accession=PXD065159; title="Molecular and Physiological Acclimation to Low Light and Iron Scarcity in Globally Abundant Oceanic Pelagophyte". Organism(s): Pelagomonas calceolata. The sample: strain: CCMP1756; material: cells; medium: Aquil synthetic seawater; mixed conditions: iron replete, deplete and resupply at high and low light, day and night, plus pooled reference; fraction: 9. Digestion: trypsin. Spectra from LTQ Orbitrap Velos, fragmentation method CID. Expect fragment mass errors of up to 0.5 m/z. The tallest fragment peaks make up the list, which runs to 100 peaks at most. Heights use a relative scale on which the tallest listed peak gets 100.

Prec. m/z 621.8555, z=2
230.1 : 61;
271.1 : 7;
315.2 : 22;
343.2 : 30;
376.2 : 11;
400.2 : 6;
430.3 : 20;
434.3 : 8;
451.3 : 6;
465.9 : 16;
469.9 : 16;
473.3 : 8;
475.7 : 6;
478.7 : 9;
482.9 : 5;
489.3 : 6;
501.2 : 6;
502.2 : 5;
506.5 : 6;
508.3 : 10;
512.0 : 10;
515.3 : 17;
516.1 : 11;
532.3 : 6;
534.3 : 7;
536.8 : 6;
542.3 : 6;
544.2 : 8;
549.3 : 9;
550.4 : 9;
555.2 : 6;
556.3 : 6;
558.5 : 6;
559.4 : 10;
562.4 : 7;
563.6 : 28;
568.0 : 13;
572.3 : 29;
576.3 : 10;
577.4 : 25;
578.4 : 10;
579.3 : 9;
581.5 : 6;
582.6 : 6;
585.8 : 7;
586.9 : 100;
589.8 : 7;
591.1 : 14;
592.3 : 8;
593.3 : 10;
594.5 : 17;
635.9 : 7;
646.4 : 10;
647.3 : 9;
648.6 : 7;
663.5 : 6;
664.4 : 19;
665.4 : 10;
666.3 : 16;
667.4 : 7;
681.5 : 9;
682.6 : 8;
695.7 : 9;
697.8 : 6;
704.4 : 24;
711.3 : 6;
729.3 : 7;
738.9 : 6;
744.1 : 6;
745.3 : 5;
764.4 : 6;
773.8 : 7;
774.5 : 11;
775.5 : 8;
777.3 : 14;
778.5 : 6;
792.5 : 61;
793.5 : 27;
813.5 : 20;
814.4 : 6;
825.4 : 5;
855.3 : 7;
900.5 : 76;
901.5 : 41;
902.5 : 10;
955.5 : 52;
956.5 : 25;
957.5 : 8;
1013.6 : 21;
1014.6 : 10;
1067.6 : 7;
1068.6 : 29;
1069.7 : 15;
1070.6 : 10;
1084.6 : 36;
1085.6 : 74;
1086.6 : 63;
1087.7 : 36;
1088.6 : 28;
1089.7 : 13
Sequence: [TMT6plex]-ISFSQYLR - 99%
Modifications: a TMT 6/10/11-plex tag on the N-terminus
Molecular formula: C55[13C]4H92N13[15N]O15
Calculated monoisotopic mass: 1241.6971 Da
Precursor mass error: -0.5 ppm
Matched intensity: 37%
Backbone bonds with an ion: 7 of 7
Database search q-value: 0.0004
Measured neutral mass: 1241.696 Da
Residues the ladder does not order: none
Peaks accounted for: y(2)-NH3 = 271.1, a(1) = 315.2, b(1) = 343.2, b(2) = 430.3, y(3)-NH3 = 434.3, y(3) = 451.3, a(3) = 549.3, b(3)-H2O = 559.4, y(4)-NH3 = 562.4, b(3) = 577.4, b(3) isotope = 578.4, y(4) = 579.3, b(4)-H2O = 646.4, b(4) = 664.4, b(4) isotope = 665.4, y(5) = 666.3, y(5) isotope = 667.4, a(5) = 764.4, b(5)-H2O = 774.5, b(5) = 792.5, b(5) isotope = 793.5, y(6) = 813.5, y(6) isotope = 814.4, y(7) = 900.5, y(7) isotope = 901.5, b(6) = 955.5, b(6) isotope = 956.5, b(7) = 1068.6, b(7) isotope = 1069.7